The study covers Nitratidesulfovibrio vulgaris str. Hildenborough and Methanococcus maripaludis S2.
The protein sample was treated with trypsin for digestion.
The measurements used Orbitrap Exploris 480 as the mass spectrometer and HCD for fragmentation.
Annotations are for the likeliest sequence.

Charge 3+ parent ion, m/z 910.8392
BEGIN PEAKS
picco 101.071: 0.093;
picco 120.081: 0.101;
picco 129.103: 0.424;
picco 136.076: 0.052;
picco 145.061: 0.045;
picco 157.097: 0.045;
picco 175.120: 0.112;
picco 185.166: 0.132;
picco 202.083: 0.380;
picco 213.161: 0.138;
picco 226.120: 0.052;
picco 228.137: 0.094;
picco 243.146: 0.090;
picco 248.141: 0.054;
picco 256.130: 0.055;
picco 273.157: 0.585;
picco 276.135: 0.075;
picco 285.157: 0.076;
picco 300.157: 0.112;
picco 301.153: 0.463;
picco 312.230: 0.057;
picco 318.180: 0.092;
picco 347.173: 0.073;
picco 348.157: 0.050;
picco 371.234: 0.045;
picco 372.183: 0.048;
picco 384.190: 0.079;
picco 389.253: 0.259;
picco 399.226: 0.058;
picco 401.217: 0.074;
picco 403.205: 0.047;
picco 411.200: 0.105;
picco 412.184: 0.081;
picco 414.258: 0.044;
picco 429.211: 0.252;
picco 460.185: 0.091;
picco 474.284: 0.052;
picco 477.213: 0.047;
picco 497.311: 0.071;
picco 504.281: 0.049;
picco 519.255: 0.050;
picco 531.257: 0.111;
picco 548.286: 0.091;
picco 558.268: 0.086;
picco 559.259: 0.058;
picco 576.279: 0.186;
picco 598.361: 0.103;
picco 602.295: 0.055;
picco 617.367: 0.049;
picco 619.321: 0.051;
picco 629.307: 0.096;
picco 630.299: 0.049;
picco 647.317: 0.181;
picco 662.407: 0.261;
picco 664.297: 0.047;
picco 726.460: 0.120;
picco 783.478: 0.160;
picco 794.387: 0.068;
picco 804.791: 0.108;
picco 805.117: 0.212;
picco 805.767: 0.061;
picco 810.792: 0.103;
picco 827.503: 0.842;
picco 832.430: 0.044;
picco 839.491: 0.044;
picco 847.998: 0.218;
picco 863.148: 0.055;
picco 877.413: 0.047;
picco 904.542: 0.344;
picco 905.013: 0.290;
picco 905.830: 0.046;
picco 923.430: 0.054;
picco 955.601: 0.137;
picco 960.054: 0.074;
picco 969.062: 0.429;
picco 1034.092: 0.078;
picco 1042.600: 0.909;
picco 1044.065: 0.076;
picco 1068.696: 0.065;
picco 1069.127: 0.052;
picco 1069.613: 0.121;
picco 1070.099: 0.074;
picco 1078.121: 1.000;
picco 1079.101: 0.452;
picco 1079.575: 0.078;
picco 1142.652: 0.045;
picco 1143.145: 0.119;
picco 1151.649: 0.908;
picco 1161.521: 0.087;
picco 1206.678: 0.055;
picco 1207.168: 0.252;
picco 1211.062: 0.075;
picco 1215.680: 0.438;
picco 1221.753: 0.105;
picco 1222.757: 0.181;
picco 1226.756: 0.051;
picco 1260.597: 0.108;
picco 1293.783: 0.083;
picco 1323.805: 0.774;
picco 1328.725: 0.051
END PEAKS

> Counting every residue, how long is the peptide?
Its length is 25 residues.

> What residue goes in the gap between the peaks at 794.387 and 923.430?
The match is glutamate (E): gap 129.043, residue mass 129.043.

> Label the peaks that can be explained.
1078.121 y19(2+), 1042.600 y18(2+), 1151.649 y20(2+), 827.503 y7, 1323.805 y12, 273.157 a4, 301.153 b4, 1215.680 y21(2+), 969.062 y17(2+), 129.103 GV-28 internal, 202.083 b3, 904.542 y16(2+), 662.407 y12(2+), 389.253 y3, 429.211 b5, 1207.168 y21-17(2+), 847.998 y15(2+), 576.279 b6, 647.317 b7, 783.478 y14(2+), 955.601 y8, 726.460 y13(2+), 1143.145 y20-17(2+), 175.120 y1, 411.200 b5-18, 120.081 Imm-F, 629.307 b7-18, 228.137 VQ internal, 101.071 Imm-Q, 548.286 a6, 243.146 NK internal, 558.268 b6-18, 412.184 b5-17, 1034.092 y18-17(2+), 285.157 GVQ internal, 276.135 QF internal, 401.217 a5, 960.054 y17-18(2+), 347.173 QFA internal, 497.311 PGTLK internal, 794.387 b8, 559.259 b6-17, 256.130 PGT internal, 1206.678 y21-18(2+), 248.141 QF-28 internal, 923.430 b9, 1226.756 y11, 619.321 a7, 348.157 AFE internal, 617.367 y5, 504.281 y4, 145.061 b2, 157.097 GV internal, 1142.652 y20-18(2+), 839.491 y15-17(2+), 414.258 y7(2+)

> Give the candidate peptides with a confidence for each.
1. SGGVQFAFELENKPGTLKPIIDTLR [confident, 99%]